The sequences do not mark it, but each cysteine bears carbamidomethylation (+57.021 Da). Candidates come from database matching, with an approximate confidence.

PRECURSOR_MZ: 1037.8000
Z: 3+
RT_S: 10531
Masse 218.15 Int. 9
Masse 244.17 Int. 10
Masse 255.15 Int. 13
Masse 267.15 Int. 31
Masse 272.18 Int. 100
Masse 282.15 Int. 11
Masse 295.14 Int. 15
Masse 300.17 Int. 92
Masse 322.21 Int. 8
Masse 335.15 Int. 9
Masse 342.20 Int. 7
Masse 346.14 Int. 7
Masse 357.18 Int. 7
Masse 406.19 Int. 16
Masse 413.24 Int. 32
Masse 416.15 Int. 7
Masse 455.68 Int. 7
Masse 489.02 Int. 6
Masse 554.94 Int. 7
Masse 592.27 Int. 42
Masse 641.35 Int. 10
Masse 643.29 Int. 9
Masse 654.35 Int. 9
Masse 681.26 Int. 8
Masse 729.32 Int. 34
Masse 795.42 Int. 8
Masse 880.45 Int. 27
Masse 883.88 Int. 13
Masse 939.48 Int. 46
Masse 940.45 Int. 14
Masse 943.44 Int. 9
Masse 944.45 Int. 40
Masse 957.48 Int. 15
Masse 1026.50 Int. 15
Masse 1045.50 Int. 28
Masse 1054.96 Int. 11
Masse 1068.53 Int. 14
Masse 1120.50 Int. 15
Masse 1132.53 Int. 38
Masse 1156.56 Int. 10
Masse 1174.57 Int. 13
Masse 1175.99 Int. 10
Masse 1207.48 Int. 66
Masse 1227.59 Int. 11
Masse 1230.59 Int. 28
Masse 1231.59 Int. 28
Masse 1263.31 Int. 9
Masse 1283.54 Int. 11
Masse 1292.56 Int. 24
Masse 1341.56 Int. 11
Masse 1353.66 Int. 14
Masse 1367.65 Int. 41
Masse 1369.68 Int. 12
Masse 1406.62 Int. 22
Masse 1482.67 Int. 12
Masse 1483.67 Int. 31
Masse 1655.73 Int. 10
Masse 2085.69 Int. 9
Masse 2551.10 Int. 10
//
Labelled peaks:
- y2, 335.15
- y3, 406.19
- y4, 592.27
- y5, 729.32
- y7, 939.48
- y8, 1026.50
- y10, 1230.59
- y11, 1367.65
- y12, 1482.67
- y19++, 1120.50
- y22++, 1292.56
- y24++, 1406.62
- b2, 300.17
- y9-NH3, 1156.56
- y18-NH3++, 1054.96
- y20-H2O++, 1175.99
- y22-H2O++, 1283.54
- y23-NH3++, 1341.56
- a2, 272.18
- y10 isotope, 1231.59
Candidate: LWLDNTENDLN(+0.98)QGDDHGFSPLHWACR
Conf.: unlikely, 30%
Alternative assignments: LWLDNTEN(+0.98)DLNQGDDHGFSPLHWACR [unlikely, 30%]; LWLDNTENDLNQ(+0.98)GDDHGFSPLHWACR [unlikely, 20%]; LWLDN(+0.98)TENDLNQGDDHGFSPLHWACR [unlikely, 5%]
Localization is not certain.
Source protein: Scaffold protein ILK (ILK, Q13418)
Measured neutral mass: 3110.378 Da

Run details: Species sampled: Homo sapiens. Sample details: material: colon mucosa biopsy (sigmoid); clinical group: healthy control; method: nanoLC C18, Q Exactive Plus, positive DDA, label-free. Peptides were produced with trypsin as the protease. Fragmentation by HCD.